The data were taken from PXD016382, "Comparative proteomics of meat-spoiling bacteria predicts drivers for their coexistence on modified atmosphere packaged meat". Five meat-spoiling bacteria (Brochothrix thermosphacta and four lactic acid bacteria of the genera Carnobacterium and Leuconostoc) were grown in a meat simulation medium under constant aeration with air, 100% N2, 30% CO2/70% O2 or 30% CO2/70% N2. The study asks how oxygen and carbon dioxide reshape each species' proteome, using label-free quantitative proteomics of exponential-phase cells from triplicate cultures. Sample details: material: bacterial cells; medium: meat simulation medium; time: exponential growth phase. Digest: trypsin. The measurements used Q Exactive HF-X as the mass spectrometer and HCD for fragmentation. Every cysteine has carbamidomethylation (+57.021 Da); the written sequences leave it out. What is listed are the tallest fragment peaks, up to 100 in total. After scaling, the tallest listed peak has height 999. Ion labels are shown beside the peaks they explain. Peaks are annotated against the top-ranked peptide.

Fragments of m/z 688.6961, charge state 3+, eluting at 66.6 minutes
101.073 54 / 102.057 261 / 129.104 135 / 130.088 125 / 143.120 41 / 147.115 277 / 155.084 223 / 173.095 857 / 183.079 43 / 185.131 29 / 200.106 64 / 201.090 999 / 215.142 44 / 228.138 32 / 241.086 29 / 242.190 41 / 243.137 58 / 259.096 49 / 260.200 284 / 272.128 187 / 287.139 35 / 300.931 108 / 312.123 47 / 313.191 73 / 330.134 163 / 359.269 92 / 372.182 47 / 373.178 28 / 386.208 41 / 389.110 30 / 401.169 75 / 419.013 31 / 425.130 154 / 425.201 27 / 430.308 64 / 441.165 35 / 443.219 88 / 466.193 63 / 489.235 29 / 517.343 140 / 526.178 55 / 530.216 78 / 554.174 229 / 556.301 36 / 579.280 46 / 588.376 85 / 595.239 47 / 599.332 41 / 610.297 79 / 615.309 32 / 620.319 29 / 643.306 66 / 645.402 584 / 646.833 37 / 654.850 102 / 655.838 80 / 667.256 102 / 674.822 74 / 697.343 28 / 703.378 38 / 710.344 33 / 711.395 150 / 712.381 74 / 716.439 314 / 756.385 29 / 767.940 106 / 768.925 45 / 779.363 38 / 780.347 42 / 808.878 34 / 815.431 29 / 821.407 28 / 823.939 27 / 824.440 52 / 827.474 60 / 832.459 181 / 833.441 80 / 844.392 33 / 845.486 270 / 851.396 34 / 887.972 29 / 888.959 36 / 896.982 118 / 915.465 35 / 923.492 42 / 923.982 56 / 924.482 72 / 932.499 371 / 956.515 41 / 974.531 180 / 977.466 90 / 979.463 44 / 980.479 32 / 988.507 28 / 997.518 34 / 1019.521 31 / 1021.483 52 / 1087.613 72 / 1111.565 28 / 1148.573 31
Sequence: no reliable match